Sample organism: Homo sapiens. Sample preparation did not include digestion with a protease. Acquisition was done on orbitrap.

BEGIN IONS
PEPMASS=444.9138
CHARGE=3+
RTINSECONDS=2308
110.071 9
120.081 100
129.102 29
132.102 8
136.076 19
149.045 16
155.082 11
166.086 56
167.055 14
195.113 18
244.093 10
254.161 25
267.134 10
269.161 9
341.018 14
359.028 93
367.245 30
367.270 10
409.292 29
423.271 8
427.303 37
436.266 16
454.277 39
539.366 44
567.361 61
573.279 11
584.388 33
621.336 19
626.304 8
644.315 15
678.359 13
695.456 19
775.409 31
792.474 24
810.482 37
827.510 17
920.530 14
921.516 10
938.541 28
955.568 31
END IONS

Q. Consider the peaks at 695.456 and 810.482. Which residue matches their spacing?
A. The gap is 115.026, which matches aspartate (D), residue mass 115.027.

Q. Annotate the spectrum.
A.
- immonium F, 120.081
- b5, 567.361
- y1, 166.086
- a5, 539.366
- b4, 454.277
- b7, 810.482
- b3, 367.245
- b8, 938.541
- b2, 254.161
- b7-H2O, 792.474
- b6, 695.456
- b4-H2O, 436.266
- b8-H2O, 920.530
- internal-DQ, 244.093
- b8-NH3, 921.516
- y2, 267.134

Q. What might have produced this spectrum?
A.
#1 RPLSLKDQQTF (99%)

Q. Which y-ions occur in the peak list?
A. y1 and y2.

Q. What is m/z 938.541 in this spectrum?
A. The signal at m/z 938.541 is annotated b8: the first 8 residues (RPLSLKDQ), charge 1+.

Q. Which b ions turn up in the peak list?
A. b2, b3, b4, b5, b6, b7 and b8.